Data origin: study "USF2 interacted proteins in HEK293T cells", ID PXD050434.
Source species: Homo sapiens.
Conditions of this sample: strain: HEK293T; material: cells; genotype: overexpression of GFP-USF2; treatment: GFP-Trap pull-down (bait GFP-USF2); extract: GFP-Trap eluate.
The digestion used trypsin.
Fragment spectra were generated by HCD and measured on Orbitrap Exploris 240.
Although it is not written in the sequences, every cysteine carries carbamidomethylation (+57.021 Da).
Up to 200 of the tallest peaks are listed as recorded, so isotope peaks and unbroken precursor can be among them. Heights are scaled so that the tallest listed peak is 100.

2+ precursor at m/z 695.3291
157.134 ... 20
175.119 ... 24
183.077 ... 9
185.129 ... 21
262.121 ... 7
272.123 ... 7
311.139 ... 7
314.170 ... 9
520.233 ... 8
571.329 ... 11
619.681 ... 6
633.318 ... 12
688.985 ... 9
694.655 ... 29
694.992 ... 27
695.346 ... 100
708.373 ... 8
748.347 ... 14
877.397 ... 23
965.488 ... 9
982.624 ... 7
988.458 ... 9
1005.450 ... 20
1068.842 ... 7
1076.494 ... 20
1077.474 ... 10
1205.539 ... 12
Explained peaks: a2 157.134, y1 175.119, b2 185.129, int(AEA) 272.123, b3 314.170, y4 520.233, y5 633.318, y6 748.347, y7 877.397, y8 1005.450, y9 1076.494, y10 1205.539
Peptide: LAEAQEDLESER
Estimated confidence: very high, 99%
Molecular formula: C56H92N16O25 | Calculated mass: 1388.6420 Da | Mass error: +1.2 ppm | Cleavages seen: 8 of 11 | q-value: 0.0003 | Source protein: Myosin-14 (MYH14, Q7Z406) | Protein's organism: Homo sapiens | Neutral mass: 1388.644 Da | Specificity: one end was not made by the enzyme